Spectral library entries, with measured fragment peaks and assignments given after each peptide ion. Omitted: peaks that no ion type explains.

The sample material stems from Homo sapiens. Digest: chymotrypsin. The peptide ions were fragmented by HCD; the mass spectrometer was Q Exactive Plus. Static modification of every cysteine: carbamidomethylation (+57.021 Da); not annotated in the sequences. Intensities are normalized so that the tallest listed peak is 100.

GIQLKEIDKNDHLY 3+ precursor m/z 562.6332
[101.071, 17] Q immonium
[110.071, 8] H immonium
[136.075, 16] Y immonium
[143.118, 100] a2
[171.112, 21] b2
[182.081, 14] y1
[295.164, 9] y2
[299.171, 21] b3
[637.822, 8] y10^2
[669.392, 5] b6
[694.362, 9] y11^2
[696.366, 26] b12^2
[749.385, 10] y12-H2O^2
[749.884, 23] y12-NH3^2
[758.387, 9] y12^2
[789.389, 5] y6
[904.411, 7] y7
P(correct): 0.99

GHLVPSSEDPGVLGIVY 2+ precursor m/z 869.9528
[136.076, 19] Y immonium
[143.118, 15] internal LG-CO
[171.113, 24] internal LG
[182.081, 35] y1
[185.165, 16] internal LV-CO
[195.088, 21] b2
[213.160, 16] internal LV
[254.150, 13] internal PGV
[270.181, 24] internal GVL
[281.149, 82] y2
[284.197, 30] internal LGI
[308.172, 73] b3
[383.266, 14] internal VLGI
[407.240, 75] b4
[516.193, 58] internal PSSED
[538.753, 33] b11^2
[588.288, 55] b12^2
[644.830, 29] b13^2
[664.336, 14] b14-H2O^2
[673.341, 100] b14^2
[729.885, 20] b15^2
[922.426, 56] b9
[1076.499, 40] b11
[1175.570, 61] b12
[1288.653, 24] b13
[1345.675, 91] b14
[1458.763, 30] b15
P(correct): 0.99